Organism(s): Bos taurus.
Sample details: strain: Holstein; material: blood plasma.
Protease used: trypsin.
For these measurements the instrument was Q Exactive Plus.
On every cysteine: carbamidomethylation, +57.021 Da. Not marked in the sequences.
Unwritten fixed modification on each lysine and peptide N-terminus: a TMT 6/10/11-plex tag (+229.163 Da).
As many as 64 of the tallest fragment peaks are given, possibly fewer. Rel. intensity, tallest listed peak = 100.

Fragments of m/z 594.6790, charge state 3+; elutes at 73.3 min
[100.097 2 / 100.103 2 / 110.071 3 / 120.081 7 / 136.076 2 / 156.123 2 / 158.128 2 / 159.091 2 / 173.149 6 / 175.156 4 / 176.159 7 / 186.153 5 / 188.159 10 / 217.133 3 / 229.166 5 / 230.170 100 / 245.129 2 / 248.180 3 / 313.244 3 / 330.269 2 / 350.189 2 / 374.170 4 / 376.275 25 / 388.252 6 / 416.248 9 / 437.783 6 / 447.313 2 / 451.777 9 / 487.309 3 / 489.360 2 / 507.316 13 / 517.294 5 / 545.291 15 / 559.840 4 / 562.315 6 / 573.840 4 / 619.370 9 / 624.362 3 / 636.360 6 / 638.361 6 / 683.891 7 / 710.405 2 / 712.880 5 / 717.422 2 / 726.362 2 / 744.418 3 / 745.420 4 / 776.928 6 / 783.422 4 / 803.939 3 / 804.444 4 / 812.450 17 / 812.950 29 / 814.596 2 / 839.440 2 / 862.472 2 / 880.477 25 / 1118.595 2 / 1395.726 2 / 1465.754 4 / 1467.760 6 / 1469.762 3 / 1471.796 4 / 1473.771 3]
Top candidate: WEKPFEMK (very high, 99%)
Precursor error: -0.2 ppm; Explained intensity: 57%; Taxon: Bos taurus; Observed mass: 1781.015 Da
Fragment assignments: 376.275: y1, 507.316: y2, 636.360: y3, 783.422: y4, 880.477: y5, 619.370: y6^2, 683.891: y7^2, 416.248: b1, 545.291: b2, 451.777: b3^2, 573.840: b5^2, 638.361: b6^2, 862.472: y5-18, 388.252: a1, 517.294: a2, 374.170: PFE internal, 120.081: Imm-F, 159.091: Imm-W, 230.170: cleaved tag